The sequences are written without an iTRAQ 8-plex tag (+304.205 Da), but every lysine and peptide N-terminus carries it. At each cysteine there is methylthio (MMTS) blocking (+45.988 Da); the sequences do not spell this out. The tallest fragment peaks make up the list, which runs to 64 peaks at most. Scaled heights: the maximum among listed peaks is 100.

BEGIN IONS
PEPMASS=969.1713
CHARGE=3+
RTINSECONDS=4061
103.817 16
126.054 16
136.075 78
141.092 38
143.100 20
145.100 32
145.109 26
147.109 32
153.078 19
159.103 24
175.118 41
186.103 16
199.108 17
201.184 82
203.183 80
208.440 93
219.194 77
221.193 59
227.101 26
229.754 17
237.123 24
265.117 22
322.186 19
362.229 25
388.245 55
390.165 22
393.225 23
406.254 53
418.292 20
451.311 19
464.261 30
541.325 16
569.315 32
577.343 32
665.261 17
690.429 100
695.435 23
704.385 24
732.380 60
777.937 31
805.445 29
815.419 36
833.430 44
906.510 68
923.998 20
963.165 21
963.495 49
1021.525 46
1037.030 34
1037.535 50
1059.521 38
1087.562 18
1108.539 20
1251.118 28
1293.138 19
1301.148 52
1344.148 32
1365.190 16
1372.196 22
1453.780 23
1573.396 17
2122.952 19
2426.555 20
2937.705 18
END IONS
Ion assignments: [(175.12, "y1 +R"), (322.19, "y2 +F"), (393.23, "y3 +A"), (464.26, "y4 +A"), (577.34, "y5 +L"), (690.43, "y6 +I"), (805.45, "y7 +D"), (906.51, "y8 +T"), (1021.53, "y9 +D"), (777.94, "y11^2 +TK"), (924.00, "y13^2 +YE"), (1037.03, "y15^2 +PE"), (1087.56, "y16^2 +T"), (406.25, "b1 +T"), (569.32, "b2 +Y"), (732.38, "b3 +Y"), (833.43, "b4 +T"), (1059.52, "b6 +PE"), (1108.54, "b13^2"), (815.42, "b4-H2O"), (541.33, "a2"), (704.39, "a3"), (963.17, "prec-H2O^3"), (963.50, "prec-NH3^3"), (199.11, "internal TP"), (227.10, "internal PE"), (237.12, "internal YT-CO"), (265.12, "internal YT"), (390.17, "internal PEY"), (136.08, "Imm-Y"), (1037.54, "y15^2+i")]
Interpretation: TYYTPEYETKDTDILAAFR
Estimated probability: 0.99
Elemental formula: C119[13C]14H201N29[15N]2O41 | Monoisotopic mass: 2904.5007 Da | Intensity explained: 51% | Cleavages seen: 15 of 18 | Measured neutral mass: 2904.492 Da

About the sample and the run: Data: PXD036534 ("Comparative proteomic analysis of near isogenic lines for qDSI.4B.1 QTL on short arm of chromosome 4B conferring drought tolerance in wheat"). Species of origin: Triticum aestivum. Conditions of this sample: strain: near-isogenic line pair qDSI.4B.1-8; material: flag leaf; time: 7 days after anthesis; fraction: 8. Digestion protease: trypsin. Recorded on Q Exactive HF.